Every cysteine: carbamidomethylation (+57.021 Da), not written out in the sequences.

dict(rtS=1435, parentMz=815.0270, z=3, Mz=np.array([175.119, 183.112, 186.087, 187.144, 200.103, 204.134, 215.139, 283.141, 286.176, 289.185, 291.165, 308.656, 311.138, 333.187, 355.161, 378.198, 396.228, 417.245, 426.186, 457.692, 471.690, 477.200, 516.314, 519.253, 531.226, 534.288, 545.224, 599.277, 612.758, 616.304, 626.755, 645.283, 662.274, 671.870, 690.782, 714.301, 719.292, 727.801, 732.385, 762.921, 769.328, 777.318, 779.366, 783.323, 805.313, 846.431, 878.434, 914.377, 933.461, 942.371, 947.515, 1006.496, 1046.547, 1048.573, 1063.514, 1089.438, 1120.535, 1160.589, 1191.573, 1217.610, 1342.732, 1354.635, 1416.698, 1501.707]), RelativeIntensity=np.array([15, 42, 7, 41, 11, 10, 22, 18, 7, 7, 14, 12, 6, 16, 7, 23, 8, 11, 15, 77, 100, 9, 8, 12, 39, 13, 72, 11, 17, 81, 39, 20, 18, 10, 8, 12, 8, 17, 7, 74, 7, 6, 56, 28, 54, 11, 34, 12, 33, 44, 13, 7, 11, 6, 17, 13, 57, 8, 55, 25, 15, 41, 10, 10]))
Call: TREEECHFYAGGQVYPGEASR [high]
Calculated mass: 2442.0659 Da
Precursor mass error: -2.7 ppm
Matched intensity: 58%
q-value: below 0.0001
From protein: Peroxiredoxin-4 (PRDX4, Q13162)
Protein positions: 46-66
Identified fragments: 471.690 is b7^2+; 616.304 is y6; 545.224 is b8^2+; 1120.535 is y11; 779.366 is y7; 1191.573 is y12; 805.313 is b6; 942.371 is b7; 1354.635 is y13; 626.755 is b9^2+; 878.434 is y8; 783.323 is b13^2+; 645.283 is b5; 283.141 is FY-CO internal; 662.274 is b10^2+; 1063.514 is y10; 333.187 is y3; 175.119 is y1; 1089.438 is b8; 519.253 is y5; 308.656 is y6^2+; 914.377 is a7; 599.277 is y6-NH3; 1501.707 is y14; 690.782 is b11^2+; 719.292 is b12^2+; 355.161 is PGEA internal; 1006.496 is y9; 186.087 is GQ internal; 777.318 is a6; 311.138 is FY internal

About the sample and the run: Biological source: Homo sapiens. Sample conditions: strain: VM-CUB-1; material: cultured cells; genotype: empty vector control; health: urothelial carcinoma; medium: DMEM GlutaMAX with 10% fetal calf serum. The peptides come from proteins digested with trypsin. Instrument and fragmentation method: Q Exactive, HCD.